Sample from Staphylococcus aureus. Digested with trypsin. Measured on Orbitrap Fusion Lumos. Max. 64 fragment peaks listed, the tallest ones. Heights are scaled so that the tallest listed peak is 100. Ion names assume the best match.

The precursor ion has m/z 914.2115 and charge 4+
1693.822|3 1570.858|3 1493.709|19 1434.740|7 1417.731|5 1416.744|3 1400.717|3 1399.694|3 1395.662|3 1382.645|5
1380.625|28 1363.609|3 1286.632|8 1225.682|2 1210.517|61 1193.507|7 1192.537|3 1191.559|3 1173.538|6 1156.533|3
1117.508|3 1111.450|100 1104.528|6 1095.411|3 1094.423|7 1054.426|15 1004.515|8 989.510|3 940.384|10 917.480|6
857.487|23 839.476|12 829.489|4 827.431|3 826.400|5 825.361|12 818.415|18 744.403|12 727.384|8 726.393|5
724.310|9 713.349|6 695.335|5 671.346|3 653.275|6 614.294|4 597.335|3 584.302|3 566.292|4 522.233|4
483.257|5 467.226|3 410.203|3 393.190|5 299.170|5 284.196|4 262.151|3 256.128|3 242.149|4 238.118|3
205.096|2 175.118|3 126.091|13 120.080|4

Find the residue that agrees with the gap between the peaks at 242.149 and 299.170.
A residue mass of 57.021, that of glycine (G), matches the observed gap of 57.021.

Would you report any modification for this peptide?
Reportable modification: yes; acetylation on K23.

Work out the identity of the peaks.
175.118 is y1 +R; 262.151 is y2 +S; 393.190 is y3 +M; 522.233 is y4 +E; 653.275 is y5 +M; 724.310 is y6 +A; 825.361 is y7 +T; 940.384 is y8 +D; 1054.426 is y9 +N; 1111.450 is y10 +G; 1210.517 is y11 +V; 1380.625 is y12 +K(ac); 1493.709 is y13 +I; 1693.822 is y15 +SI; 242.149 is b2 +LQ; 299.170 is b3 +G; 597.335 is b7; 744.403 is b8 +F; 857.487 is b9 +I; 1225.682 is b13; 1094.423 is y10-NH3; 726.393 is b8-H2O; 839.476 is b9-H2O; 829.489 is a9; 205.096 is internal GF; 238.118 is internal PGT-H2O; 256.128 is internal PGT; 284.196 is internal IK(ac); 483.257 is internal PGTLN; 584.302 is internal PGTLNT; 120.080 is Imm-F; 126.091 is Imm-K(ac)-NH3

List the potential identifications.
LQGLGAGFIPGTLNTEIYDSIIK(ac)VGNDTAMEMSR [0.90]

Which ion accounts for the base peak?
m/z 1111.450 is y10: the last 10 residues (GNDTAMEMSR), charge 1+.